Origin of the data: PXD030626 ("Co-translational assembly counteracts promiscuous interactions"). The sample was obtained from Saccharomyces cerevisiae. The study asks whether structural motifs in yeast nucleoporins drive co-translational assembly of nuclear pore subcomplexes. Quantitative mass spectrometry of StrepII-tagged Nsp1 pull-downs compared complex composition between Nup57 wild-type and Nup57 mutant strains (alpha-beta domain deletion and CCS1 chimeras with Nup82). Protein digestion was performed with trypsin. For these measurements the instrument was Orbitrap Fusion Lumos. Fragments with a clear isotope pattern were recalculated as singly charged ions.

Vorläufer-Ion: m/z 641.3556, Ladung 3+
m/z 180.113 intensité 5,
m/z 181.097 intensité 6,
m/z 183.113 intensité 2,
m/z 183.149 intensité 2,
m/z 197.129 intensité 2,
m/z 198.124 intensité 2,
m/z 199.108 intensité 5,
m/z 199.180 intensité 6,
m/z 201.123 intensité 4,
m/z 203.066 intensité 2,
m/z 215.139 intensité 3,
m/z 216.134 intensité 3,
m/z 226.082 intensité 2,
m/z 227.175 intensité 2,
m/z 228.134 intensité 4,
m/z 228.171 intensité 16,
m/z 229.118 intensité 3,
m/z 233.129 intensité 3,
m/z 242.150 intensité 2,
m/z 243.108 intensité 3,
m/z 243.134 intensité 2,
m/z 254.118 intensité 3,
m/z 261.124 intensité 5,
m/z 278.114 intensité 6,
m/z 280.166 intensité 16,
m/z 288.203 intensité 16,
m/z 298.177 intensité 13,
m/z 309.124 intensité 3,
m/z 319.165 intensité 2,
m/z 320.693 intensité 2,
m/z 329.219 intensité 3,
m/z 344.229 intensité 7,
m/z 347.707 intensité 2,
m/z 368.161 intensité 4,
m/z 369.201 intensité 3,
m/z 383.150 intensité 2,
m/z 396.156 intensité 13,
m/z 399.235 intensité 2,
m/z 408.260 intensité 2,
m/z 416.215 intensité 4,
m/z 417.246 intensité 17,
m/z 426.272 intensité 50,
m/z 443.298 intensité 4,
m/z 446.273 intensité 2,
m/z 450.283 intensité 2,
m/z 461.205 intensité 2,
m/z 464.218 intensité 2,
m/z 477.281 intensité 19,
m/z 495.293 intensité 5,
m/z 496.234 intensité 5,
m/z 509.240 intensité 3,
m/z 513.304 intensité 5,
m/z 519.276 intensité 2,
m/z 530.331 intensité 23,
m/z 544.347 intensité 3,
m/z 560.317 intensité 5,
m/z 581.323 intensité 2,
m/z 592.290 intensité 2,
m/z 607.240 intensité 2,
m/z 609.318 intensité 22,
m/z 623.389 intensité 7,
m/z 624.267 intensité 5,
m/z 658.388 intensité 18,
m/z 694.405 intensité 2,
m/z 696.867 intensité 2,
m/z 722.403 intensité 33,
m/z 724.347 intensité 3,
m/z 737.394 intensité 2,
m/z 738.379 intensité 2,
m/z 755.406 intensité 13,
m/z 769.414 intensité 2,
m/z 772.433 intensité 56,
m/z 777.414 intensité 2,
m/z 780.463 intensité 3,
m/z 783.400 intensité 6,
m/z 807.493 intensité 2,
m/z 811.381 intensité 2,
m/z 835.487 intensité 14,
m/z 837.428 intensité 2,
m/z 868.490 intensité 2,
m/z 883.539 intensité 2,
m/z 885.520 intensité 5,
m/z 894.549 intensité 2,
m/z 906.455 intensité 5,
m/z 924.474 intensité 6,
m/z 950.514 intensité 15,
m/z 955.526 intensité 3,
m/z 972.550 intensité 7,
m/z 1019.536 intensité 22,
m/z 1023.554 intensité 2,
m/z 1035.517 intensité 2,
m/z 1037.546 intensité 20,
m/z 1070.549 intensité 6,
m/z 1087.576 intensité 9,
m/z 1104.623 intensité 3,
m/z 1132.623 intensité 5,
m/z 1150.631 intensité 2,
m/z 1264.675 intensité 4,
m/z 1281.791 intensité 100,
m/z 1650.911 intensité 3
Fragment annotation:
mz,ion
288.203,y2
417.246,y3
530.331,y4
658.388,y5
772.433,y6
885.520,y7
972.550,y8
1087.576,y9
227.175,b2
609.318,b5
722.403,b6
835.487,b7
950.514,b8
1037.546,b9
519.276,b9++
1150.631,b10
1264.675,b11
696.867,b12++
399.235,y3-H2O
513.304,y4-NH3
320.693,y5-H2O++
755.406,y6-NH3
868.490,y7-NH3
955.526,y8-NH3
1070.549,y9-NH3
592.290,b5-NH3
1019.536,b9-H2O
1132.623,b10-H2O
199.180,a2
581.323,a5
694.405,a6
807.493,a7
183.113,int. SL-H2O
201.123,int. SL
203.066,int. DS
215.139,int. LE-CO
228.134,int. IN
229.118,int. ID
242.150,int. QL
243.108,int. NQ
243.134,int. LE
383.150,int. NHM
496.234,int. INHM
First choice: IINHMLIDSLNQLEIR
Confidence in the match: 0.99
Alternatives: none found
Modified residues: none | Elemental formula: C84H144N24O25S | Theoretical neutral mass: 1921.0455 Da | Precursor mass error: -0.3 ppm | Intensity explained: 49% | Bond coverage: 11 of 15 | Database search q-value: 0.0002 | Taxon: Saccharomyces cerevisiae